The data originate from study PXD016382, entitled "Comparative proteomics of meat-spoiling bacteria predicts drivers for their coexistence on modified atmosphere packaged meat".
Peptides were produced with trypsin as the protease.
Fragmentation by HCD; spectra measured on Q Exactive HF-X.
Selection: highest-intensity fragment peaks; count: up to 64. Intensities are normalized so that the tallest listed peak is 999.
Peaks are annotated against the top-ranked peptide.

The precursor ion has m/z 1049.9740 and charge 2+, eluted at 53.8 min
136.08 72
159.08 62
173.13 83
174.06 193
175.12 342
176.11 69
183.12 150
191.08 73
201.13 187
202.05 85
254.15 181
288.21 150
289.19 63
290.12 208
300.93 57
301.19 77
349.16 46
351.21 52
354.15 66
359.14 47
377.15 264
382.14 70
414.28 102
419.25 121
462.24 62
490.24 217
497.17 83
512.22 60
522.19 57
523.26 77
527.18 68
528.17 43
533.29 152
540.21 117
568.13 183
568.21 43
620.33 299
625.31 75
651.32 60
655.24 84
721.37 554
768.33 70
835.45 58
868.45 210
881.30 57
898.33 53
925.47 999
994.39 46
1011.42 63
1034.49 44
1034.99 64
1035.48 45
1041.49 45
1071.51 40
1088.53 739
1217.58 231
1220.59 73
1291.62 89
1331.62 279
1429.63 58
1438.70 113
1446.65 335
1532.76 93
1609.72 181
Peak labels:
| m/z | ion |
|---|---|
| 136.08 | imm(Y) |
| 159.08 | internal SA |
| 173.13 | a2 |
| 175.12 | y1 |
| 183.12 | b2-H2O |
| 201.13 | b2 |
| 254.15 | b3-H2O |
| 288.21 | y2 |
| 290.12 | internal AW[Dioxidation] |
| 354.15 | internal W[Dioxidation]Y-CO |
| 359.14 | internal SAW[Dioxidation]-H2O |
| 377.15 | internal SAW[Dioxidation] |
| 382.14 | internal W[Dioxidation]Y |
| 419.25 | y3 |
| 462.24 | a4 |
| 490.24 | b4 |
| 497.17 | internal W[Dioxidation]YD |
| 522.19 | internal YDNE |
| 533.29 | y4 |
| 540.21 | internal SAW[Dioxidation]Y |
| 568.21 | internal AW[Dioxidation]YD |
| 620.33 | y5 |
| 721.37 | y6 |
| 768.33 | b6 |
| 868.45 | y7 |
| 925.47 | y8 |
| 994.39 | b8-NH3 |
| 1011.42 | b8 |
| 1071.51 | y9-NH3 |
| 1088.53 | y9 |
| 1217.58 | y10 |
| 1331.62 | y11 |
| 1429.63 | y12-NH3 |
| 1446.65 | y12 |
| 1609.72 | y13 |
Possible peptides: {"ISAW[Dioxidation]YDNEYGFTSNMIR": "90%"}
Mass error: +11.1 ppm
Explained intensity: 76%
Order not shown by the fragments: I1-S2, A3-W4